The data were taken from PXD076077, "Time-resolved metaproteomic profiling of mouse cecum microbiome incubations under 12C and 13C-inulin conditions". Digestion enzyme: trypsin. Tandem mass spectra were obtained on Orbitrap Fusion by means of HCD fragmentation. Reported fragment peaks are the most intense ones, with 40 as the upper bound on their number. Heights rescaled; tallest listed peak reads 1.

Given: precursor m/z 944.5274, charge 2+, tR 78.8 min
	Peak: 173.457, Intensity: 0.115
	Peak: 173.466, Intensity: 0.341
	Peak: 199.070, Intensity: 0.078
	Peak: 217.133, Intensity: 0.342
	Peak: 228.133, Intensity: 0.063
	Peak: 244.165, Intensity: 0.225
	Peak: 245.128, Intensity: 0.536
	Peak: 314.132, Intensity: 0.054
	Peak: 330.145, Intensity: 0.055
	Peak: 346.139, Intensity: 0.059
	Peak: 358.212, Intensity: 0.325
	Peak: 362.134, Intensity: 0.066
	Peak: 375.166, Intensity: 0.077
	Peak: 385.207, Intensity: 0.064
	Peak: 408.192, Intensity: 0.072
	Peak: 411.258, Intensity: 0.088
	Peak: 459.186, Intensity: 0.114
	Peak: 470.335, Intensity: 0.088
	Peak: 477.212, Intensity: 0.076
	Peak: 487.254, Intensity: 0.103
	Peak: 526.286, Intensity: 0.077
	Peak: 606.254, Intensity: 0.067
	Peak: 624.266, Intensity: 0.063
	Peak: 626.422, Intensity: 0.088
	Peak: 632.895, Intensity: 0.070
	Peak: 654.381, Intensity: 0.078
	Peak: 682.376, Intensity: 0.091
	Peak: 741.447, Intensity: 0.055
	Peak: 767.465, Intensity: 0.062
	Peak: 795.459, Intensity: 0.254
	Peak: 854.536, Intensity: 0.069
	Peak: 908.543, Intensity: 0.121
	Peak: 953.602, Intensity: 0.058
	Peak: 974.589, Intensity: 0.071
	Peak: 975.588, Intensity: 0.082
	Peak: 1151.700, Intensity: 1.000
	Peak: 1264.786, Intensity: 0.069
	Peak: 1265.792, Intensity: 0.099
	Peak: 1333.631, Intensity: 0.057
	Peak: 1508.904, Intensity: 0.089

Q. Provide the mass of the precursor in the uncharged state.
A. 1887.040 Da, calculated as (m/z − 1.00728) × 2.

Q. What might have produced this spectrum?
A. ESYPFLPTVIDGVLLPK
How sure: 99%

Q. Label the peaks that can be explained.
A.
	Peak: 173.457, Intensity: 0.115 ?
	Peak: 173.466, Intensity: 0.341 ?
	Peak: 199.070, Intensity: 0.078 b2-18
	Peak: 217.133, Intensity: 0.342 ?
	Peak: 228.133, Intensity: 0.063 ?
	Peak: 244.165, Intensity: 0.225 y2
	Peak: 245.128, Intensity: 0.536 ?
	Peak: 314.132, Intensity: 0.054 ?
	Peak: 330.145, Intensity: 0.055 ?
	Peak: 346.139, Intensity: 0.059 ?
	Peak: 358.212, Intensity: 0.325 PFL internal
	Peak: 362.134, Intensity: 0.066 b3-18
	Peak: 375.166, Intensity: 0.077 ?
	Peak: 385.207, Intensity: 0.064 VIDG internal
	Peak: 408.192, Intensity: 0.072 YPF internal
	Peak: 411.258, Intensity: 0.088 LPTV internal
	Peak: 459.186, Intensity: 0.114 b4-18
	Peak: 470.335, Intensity: 0.088 y4
	Peak: 477.212, Intensity: 0.076 ?
	Peak: 487.254, Intensity: 0.103 ?
	Peak: 526.286, Intensity: 0.077 PTVID internal
	Peak: 606.254, Intensity: 0.067 b5-18
	Peak: 624.266, Intensity: 0.063 b5
	Peak: 626.422, Intensity: 0.088 y6
	Peak: 632.895, Intensity: 0.070 y12^2
	Peak: 654.381, Intensity: 0.078 ?
	Peak: 682.376, Intensity: 0.091 ?
	Peak: 741.447, Intensity: 0.055 y7
	Peak: 767.465, Intensity: 0.062 ?
	Peak: 795.459, Intensity: 0.254 ?
	Peak: 854.536, Intensity: 0.069 y8
	Peak: 908.543, Intensity: 0.121 ?
	Peak: 953.602, Intensity: 0.058 y9
	Peak: 974.589, Intensity: 0.071 ?
	Peak: 975.588, Intensity: 0.082 ?
	Peak: 1151.700, Intensity: 1.000 y11
	Peak: 1264.786, Intensity: 0.069 y12
	Peak: 1265.792, Intensity: 0.099 y12 iso1
	Peak: 1333.631, Intensity: 0.057 ?
	Peak: 1508.904, Intensity: 0.089 y14